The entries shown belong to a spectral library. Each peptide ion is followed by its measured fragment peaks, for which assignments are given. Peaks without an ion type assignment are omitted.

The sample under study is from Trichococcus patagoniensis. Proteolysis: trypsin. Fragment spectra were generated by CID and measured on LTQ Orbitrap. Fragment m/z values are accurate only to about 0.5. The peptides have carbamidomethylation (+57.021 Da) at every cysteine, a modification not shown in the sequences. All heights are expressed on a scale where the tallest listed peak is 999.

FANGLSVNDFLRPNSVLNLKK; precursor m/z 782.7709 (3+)
710.32;576 <y19+++>
714.95;161 <y12++>
829.66;753 <y14++>
879.17;859 <y15++>
979.28;595 <y17++>
1007.71;870 <y18++>
1056.04;161 <y19-H2O++ or y19-NH3++>
1064.71;999 <y19++>
Match confidence: 99%

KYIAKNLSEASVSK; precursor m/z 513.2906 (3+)
420.24;22 <y4>
491.23;50 <y5>
531.68;33 <y10++>
567.44;138 <y11++>
604.50;30 <b5>
623.73;362 <y12++>
696.46;88 <b13++ or y13-H2O++>
705.48;999 <y13++>
707.30;125 <y7>
708.30;26 <y7 M+1>
820.49;29 <y8>
934.42;54 <y9>
Match confidence: 99%

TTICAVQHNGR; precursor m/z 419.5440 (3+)
157.01;24 <y1-H2O>
202.81;83 <b2>
352.24;60 <y9+++>
471.24;237 <y8++>
527.82;999 <y9++>
578.33;52 <y10++>
611.30;19 <y5>
710.36;12 <y6>
781.35;17 <y7>
Match confidence: 99%